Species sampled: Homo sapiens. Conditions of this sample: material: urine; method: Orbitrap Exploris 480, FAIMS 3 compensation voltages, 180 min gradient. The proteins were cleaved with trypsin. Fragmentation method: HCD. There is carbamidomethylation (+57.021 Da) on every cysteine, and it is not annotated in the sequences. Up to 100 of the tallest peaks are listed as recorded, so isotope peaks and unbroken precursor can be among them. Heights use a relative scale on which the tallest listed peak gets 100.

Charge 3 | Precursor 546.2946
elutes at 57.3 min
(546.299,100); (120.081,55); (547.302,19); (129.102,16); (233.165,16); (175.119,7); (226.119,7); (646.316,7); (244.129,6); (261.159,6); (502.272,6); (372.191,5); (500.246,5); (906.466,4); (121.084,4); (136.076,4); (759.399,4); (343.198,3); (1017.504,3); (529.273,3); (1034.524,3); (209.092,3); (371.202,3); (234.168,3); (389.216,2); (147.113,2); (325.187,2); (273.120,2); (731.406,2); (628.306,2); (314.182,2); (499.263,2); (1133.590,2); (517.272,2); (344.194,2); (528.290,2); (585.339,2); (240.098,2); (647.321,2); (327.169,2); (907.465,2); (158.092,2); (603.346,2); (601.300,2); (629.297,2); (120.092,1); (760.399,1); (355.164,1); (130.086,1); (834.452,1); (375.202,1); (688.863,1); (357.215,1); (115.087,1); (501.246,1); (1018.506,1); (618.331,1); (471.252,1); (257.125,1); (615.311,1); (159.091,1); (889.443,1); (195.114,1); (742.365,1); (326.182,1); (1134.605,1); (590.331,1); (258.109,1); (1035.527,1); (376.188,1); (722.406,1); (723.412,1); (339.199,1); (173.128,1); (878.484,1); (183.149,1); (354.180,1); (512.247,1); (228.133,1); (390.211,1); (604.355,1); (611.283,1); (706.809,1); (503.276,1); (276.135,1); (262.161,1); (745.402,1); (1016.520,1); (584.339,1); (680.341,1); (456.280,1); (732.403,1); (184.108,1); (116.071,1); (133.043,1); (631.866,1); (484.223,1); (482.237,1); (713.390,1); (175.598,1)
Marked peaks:
147.11 y1
389.22 y3
195.11 y3++
517.27 y4
646.32 y5
759.40 y6
906.47 y7
1034.52 y8
1133.59 y9
745.40 y12++
261.16 b2
376.19 b3
603.35 b5
731.41 b6
878.48 b7
688.86 b11++
129.10 y1-H2O
130.09 y1-NH3
244.13 y2-NH3
372.19 y3-NH3
499.26 y4-H2O
500.25 y4-NH3
628.31 y5-H2O
629.30 y5-NH3
742.37 y6-NH3
371.20 y6-H2O++
889.44 y7-NH3
1016.52 y8-H2O
1017.50 y8-NH3
585.34 b5-H2O
713.39 b6-H2O
680.34 b11-NH3++
233.17 a2
228.13 int. VQ
240.10 int. EQ-H2O
257.13 int. QQ
258.11 int. EQ
276.14 int. QF
343.20 int. DKV
357.22 int. IDK
375.20 int. VQF
456.28 int. IDKV
471.25 int. DKVQ
120.08 imm F
121.08 imm F 13C
234.17 a2 13C
262.16 b2 13C
501.25 y4-NH3 13C
604.36 b5 13C
647.32 y5 13C
732.40 b6 13C
760.40 y6 13C
907.47 y7 13C
1018.51 y8-NH3 13C
1035.53 y8 13C
Candidates:
- FIDKVQFLEQQNK [99%]
Formula: C75H117N19O22
Monoisotopic mass: 1635.8621 Da
From protein: Keratin, type II cytoskeletal 4 (KRT4, P19013)
Protein positions: 151-163
Organism: Homo sapiens
Measured neutral mass: 1635.862 Da
Cleavage: one end was not made by the enzyme